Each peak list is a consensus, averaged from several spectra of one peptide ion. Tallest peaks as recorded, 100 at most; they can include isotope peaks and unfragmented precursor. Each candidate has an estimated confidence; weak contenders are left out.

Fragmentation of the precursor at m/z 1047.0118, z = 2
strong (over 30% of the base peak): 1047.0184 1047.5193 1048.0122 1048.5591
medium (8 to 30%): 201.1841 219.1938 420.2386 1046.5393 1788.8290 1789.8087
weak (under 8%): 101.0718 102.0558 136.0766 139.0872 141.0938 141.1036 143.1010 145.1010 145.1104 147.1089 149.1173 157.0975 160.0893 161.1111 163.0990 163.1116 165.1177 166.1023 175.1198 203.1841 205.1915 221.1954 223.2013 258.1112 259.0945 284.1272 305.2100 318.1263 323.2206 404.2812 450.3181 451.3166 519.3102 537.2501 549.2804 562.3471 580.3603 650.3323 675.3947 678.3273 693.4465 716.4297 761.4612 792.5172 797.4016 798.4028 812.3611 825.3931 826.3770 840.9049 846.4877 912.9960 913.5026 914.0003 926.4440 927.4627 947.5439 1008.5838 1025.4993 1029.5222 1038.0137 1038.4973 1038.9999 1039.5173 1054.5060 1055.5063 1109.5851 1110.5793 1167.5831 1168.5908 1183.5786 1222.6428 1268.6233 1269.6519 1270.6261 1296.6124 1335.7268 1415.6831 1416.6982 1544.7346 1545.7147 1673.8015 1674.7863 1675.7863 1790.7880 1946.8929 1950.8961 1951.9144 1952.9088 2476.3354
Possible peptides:
* [+304.2054]-DEEFTLQEFLTTC[+57.0215]R - confident
PTMs: an iTRAQ 8-plex tag on the N-terminus and carbamidomethylation on C13
Monoisotopic mass: 2092.0090 Da
Share of listed intensity explained: 60%
Cleavages seen: 11 of 13
Protein's organism: Escherichia coli
Peak annotations:
m/z 1047.5193: prec^2+i
m/z 1047.0184: prec^2
m/z 1048.0122: prec^2+2i
m/z 420.2386: b1
m/z 1038.4973: prec-17^2
m/z 1674.7863: y13+i
m/z 678.3273: b3
m/z 175.1198: y1
m/z 305.2100: whole tag
m/z 549.2804: b2
m/z 1673.8015: y13
m/z 1038.0137: prec-18^2
m/z 797.4016: y6
m/z 926.4440: b5
m/z 1415.6831: y11
m/z 650.3323: y5
m/z 1054.5060: y8
m/z 1038.9999: prec-17^2+i
m/z 1167.5831: b7
m/z 825.3931: b4
m/z 1416.6982: y11+i
m/z 101.0718: Imm-Q
m/z 1055.5063: y8+i
m/z 1675.7863: y13+2i
m/z 927.4627: b5+i
m/z 1268.6233: y10
m/z 1039.5173: b6
m/z 1544.7346: y12
m/z 1296.6124: b8
m/z 798.4028: y6+i
m/z 318.1263: y2-17
m/z 1168.5908: b7+i
m/z 537.2501: y4
m/z 102.0558: Imm-E
m/z 1545.7147: y12+i

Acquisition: Derived from Escherichia coli. These are HCD spectra.